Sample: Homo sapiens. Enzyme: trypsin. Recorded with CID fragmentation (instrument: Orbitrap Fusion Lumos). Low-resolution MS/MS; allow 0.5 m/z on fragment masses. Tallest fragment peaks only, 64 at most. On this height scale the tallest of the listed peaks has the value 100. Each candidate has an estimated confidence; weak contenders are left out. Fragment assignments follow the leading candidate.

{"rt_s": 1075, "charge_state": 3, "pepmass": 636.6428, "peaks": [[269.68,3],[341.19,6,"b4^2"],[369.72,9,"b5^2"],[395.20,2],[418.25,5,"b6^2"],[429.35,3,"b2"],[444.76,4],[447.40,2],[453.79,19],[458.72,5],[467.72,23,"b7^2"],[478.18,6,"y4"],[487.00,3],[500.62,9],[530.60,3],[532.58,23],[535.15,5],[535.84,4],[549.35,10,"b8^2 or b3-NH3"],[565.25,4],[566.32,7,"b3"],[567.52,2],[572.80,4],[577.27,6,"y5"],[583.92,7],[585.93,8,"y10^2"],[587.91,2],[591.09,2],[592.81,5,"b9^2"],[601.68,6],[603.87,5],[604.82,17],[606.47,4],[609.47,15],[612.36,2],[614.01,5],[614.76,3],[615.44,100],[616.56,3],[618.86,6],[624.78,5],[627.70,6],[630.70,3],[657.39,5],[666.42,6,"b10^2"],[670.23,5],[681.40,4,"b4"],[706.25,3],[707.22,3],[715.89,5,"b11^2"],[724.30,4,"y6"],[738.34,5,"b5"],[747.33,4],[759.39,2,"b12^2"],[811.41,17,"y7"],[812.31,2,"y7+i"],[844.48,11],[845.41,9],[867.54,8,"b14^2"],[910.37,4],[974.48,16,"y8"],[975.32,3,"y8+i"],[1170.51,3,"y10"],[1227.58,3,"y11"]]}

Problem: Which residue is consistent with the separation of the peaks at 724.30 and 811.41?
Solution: The gap equals 87.11 and corresponds to serine (S), which has a residue mass of 87.03.

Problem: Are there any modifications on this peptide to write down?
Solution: Yes, it carries a TMT 6/10/11-plex tag on the N-terminus and oxidation on M10.

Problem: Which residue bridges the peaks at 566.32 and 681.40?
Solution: The spacing of 115.08 matches aspartate (D), whose residue mass is 115.03.

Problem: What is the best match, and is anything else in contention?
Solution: (tmt)-QAHDGPVYSM(ox)VSTDR (99%)

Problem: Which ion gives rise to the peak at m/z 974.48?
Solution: The ion observed at m/z 974.48 is y8. It represents the last 8 residues (YSMVSTDR), charge 1+.

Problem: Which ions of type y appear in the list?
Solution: y4, y5, y6, y7, y8, y10 and y11.

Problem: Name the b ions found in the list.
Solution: b2, b3, b4, b5, b6, b7, b9, b10, b11, b12 and b14.

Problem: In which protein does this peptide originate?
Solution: THO complex subunit 6 (THOC6, Q86W42), residues 73 to 87.